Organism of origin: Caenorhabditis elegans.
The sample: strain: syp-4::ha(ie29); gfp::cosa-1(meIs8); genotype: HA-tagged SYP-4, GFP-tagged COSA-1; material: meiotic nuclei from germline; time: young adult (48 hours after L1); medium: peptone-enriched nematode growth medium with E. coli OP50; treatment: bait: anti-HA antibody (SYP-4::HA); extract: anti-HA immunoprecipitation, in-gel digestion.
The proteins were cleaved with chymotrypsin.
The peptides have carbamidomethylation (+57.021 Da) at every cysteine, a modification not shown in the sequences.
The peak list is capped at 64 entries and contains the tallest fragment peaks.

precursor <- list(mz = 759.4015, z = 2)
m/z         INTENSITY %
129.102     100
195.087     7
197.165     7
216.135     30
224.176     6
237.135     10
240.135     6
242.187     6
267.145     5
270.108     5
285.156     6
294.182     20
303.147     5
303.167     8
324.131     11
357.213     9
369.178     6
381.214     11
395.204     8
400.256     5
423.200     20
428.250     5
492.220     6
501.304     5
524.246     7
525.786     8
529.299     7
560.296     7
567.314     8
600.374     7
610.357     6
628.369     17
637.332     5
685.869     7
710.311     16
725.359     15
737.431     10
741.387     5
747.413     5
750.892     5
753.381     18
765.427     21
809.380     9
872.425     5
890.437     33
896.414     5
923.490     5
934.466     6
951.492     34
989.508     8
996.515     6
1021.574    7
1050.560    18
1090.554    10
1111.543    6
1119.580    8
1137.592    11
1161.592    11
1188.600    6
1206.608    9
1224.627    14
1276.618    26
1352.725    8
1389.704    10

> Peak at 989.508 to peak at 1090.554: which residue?
With a residue mass of 101.048, threonine (T) matches the gap of 101.046.

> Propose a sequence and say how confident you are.
KLDATVHGEVSSKF [very strong]

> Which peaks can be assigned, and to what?
internal HG at 195.087, internal SK at 216.135, b2-H2O at 224.176, internal VH at 237.135, b2 at 242.187, internal SSK-H2O at 285.156, y2 at 294.182, internal SSK at 303.167, internal HGE at 324.131, b3 at 357.213, y3 at 381.214, internal TVHG at 395.204, a4 at 400.256, internal VHGE at 423.200, b4 at 428.250, a5 at 501.304, b10++ at 525.786, b5 at 529.299, b11-H2O++ at 560.296, y5 at 567.314, a6 at 600.374, b6-H2O at 610.357, b6 at 628.369, a7 at 737.431, b7-H2O at 747.413, precursor-NH3++ at 750.892, y7 at 753.381, b7 at 765.427, y8-H2O at 872.425, y8 at 890.437, a9 at 923.490, b9-NH3 at 934.466, b9 at 951.492, y9 at 989.508, b10 at 1050.560, y10 at 1090.554, b11-H2O at 1119.580, b11 at 1137.592, y11 at 1161.592, b12-H2O at 1206.608, b12 at 1224.627, y12 at 1276.618, b13 at 1352.725, y13 at 1389.704

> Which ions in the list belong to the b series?
b2, b3, b4, b5, b6, b7, b9, b10, b11, b12 and b13.

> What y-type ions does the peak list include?
y2, y3, y5, y7, y8, y9, y10, y11, y12 and y13.

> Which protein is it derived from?
Protein disulfide-isomerase 2 (pdi-2, Q17770), residues 80 to 93.

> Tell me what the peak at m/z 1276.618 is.
Ion: y12. m/z: 1276.618. Corresponds to the last 12 residues (DATVHGEVSSKF), charge 1+.